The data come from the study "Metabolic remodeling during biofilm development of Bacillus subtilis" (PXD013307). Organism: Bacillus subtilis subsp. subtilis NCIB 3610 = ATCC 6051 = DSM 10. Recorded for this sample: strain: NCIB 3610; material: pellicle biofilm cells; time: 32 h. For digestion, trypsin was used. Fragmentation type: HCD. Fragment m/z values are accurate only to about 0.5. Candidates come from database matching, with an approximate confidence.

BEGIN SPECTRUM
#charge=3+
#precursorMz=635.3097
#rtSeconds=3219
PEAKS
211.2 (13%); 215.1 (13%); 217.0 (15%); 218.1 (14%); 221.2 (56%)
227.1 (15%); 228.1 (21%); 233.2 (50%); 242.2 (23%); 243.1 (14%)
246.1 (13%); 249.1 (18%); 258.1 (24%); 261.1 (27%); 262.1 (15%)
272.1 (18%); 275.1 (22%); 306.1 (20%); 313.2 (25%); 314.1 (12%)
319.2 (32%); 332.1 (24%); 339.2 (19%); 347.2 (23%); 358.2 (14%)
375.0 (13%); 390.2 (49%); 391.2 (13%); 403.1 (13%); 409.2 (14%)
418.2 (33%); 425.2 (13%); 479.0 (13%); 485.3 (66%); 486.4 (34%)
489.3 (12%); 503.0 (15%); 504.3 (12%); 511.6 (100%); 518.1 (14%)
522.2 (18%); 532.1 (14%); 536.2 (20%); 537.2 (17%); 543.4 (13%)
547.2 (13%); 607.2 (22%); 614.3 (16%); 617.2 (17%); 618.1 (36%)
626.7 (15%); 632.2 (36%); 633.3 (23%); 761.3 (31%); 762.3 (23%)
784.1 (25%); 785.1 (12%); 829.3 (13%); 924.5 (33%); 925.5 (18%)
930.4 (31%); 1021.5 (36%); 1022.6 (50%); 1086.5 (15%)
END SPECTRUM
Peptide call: TFGFSEDVPYEFPIQK
Estimated probability: 99%
Not ruled out: none found
Mods: none | Molecular formula: C91H126N18O27 | Monoisotopic mass: 1902.9040 Da | Organism: Bacillus subtilis | Order taken from the database: T1-F2, F4-E6, P13-I14, Q15-K16
Assignments: y8^2 511.6, y4 485.3, a2 221.2, y5 632.2, y8 1021.5, y10^2 618.1, y7 924.5, y6 761.3, b7 784.1, y2-NH3 258.1, y2 275.1, b3 306.1, y7 13C 925.5, b5-H2O 522.2, b2 249.1, y5-H2O 614.3, b7 13C 785.1